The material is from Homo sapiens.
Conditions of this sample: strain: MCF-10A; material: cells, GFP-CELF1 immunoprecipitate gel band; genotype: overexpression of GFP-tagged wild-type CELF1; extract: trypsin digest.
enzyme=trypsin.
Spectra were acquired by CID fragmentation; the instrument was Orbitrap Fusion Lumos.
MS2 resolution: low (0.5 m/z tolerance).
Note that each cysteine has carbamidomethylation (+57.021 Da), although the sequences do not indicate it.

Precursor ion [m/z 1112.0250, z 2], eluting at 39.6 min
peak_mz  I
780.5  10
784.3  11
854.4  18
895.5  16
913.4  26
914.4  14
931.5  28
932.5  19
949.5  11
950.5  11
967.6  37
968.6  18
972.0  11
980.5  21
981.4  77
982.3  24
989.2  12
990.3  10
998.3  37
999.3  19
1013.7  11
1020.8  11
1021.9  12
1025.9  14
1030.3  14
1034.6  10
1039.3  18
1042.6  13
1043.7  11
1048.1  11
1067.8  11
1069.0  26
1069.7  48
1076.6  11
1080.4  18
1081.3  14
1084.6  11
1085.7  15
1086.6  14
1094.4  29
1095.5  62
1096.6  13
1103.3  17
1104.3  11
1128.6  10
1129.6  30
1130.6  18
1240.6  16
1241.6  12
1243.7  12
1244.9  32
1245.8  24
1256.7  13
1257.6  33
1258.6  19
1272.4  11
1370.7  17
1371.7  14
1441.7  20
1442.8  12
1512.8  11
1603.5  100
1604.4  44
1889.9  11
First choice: DNPVSAQAAIQSM[+15.9949]NGFQIGMK
Confidence: 0.45
Observed mass: 2222.035 Da
Peaks accounted for: y7 (780.5), b9 (854.4), b10-H2O (949.5), b10 (967.6), b10 iso1 (968.6), b11 (1095.5), b11 iso1 (1096.6), p-H2O^2+ (1103.3), y10 (1128.6), y11 (1256.7)